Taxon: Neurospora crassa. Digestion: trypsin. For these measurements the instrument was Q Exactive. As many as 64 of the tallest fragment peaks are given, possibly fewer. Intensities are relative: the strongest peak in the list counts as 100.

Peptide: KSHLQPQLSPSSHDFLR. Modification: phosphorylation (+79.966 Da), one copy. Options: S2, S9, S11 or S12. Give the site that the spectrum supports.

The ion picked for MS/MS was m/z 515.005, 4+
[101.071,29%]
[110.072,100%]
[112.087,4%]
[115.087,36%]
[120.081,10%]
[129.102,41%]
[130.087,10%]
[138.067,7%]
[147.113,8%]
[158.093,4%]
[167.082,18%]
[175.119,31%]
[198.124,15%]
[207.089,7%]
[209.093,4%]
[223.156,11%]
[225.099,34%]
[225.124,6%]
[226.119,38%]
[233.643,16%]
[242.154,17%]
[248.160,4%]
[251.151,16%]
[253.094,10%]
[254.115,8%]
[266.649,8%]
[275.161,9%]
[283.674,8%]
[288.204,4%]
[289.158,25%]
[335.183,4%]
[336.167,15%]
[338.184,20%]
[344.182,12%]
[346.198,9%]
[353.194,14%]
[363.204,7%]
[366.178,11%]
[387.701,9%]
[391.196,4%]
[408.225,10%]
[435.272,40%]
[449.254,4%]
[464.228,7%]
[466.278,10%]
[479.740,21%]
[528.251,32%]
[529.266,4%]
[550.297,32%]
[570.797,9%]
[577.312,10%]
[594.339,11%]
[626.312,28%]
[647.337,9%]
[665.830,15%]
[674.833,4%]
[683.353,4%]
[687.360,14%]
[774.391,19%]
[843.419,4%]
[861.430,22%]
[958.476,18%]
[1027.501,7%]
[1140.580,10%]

Modified at S9: KSHLQPQLS(ph)PSSHDFLR. What is seen for y8^2 at 479.740, y7 at 861.430 and y8 at 958.476 fits S9 and does not fit S11. Looking at y8^2 at 479.740, y6 at 774.391 and y7 at 861.430, the match is with S9, not with S12. Looking at b4^2 at 233.643, b3 at 353.194 and b5 at 594.339, the match is with S9, not with S2.

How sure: confident
Annotation: imm(H) 110.07 | y3 435.27 | internal-QP 226.12 | internal-SH 225.10 | y4 550.30 | y1 175.12 | imm(Q) 101.07 | b5-NH3^2 289.16 | y7 861.43 | y8^2 479.74 | internal-SHL 338.18 | y6 774.39 | y8 958.48 | b4^2 233.64 | internal-HL 251.15 | b3-NH3 336.17 | b2-H2O 198.12 | y5 687.36 | b3 353.19 | y5^2 344.18 | internal-HL-CO 223.16 | b5 594.34 | b4 466.28 | imm(F) 120.08 | y10-H3PO4 1140.58 | internal-HD 253.09 | b5-NH3 577.31 | y10-H3PO4^2 570.80 | y6^2 387.70 | b6^2 346.20 | y4-H2O^2 266.65 | y9-H3PO4 1027.50 | internal-SH-H2O 207.09 | y12-H3PO4^2 683.35 | b4-NH3 449.25 | imm(R-NH3) 112.09 | y2 288.20 | y1-NH3 158.09 | b3-H2O 335.18 | y7-H2O 843.42